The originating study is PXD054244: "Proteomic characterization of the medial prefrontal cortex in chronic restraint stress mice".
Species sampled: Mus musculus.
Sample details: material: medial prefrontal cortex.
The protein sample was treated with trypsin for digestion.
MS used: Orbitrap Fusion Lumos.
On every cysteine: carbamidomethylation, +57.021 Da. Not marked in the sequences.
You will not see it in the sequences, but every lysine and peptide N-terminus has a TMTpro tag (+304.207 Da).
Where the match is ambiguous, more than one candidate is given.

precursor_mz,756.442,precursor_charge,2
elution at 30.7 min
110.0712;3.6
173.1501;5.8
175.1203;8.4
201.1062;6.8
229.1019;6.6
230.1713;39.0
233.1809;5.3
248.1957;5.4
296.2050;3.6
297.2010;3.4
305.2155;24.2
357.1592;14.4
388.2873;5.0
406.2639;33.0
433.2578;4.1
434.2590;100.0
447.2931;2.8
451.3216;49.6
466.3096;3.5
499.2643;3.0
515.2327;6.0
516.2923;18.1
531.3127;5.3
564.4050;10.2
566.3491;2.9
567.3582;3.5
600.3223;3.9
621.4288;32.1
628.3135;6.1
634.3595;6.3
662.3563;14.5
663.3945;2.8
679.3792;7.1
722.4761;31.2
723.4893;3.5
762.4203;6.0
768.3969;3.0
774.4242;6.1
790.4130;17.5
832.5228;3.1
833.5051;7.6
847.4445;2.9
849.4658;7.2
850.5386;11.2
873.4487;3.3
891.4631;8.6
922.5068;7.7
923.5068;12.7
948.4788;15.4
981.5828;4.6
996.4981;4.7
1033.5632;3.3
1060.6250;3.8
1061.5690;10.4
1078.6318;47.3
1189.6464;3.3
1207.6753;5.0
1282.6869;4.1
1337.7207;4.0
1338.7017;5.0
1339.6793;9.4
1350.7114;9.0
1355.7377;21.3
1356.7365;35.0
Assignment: EPMQTGIK, favoured; EPMQTGLK, outside chance
Assigned peaks (best match):
b1	434.26
y1	451.32
y7	1078.63
a1	406.26
y3	621.43
y4	722.48
whole tag	305.22
b4	790.41
b6	948.48
b3	662.36
int(PMQ)	357.16
y5	850.54
b7	1061.57
y2	564.41
b5	891.46
y5-NH3	833.51
int(PM-CO)	201.11
int(PM)	229.10
a3	634.36
int(PMQTGI)	628.31
int(PMQTG)	515.23
a4	762.42
b2	531.31
y6	981.58
y7-H2O	1060.63
b5-H2O	873.45
y5-H2O	832.52